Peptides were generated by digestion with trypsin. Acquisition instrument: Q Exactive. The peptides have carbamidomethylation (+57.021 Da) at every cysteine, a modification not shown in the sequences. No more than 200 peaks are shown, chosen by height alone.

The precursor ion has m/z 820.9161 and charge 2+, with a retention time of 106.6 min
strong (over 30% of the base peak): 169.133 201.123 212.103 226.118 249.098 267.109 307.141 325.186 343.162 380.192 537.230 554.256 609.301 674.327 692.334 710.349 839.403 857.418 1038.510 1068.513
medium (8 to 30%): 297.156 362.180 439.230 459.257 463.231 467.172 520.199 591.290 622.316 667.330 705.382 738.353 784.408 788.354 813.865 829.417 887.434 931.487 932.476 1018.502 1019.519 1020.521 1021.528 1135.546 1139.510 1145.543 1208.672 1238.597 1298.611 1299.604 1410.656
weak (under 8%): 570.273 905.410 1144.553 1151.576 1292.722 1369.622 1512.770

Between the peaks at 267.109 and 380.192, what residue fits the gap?
The interval measures 113.083 and matches leucine or isoleucine (L/I), residue mass 113.084.

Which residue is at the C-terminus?
Valine, V.

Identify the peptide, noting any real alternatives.
1. EHITQTFPNINDLV, 0.99

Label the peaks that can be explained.
554.256 (int(PNIND)), 267.109 (b2), 380.192 (b3), 857.418 (b7), 839.403 (b7-H2O), 692.334 (b6-H2O), 249.098 (b2-H2O), 325.186 (int(PNI)), 343.162 (int(IND)), 1068.513 (b9), 609.301 (b5), 710.349 (b6), 439.230 (int(PNIN)), 591.290 (b10++), 463.231 (b4-H2O), 362.180 (b3-H2O), 784.408 (y7), 931.487 (y8), 1410.656 (b12), 829.417 (a7)

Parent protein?
Complement C3 (LOC106595495, A0A1S3QRL5), residues 320 to 333 (shared; other genes: 3).

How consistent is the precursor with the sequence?
Taking 820.9176 as the calculated m/z, the error equals -1.8 ppm.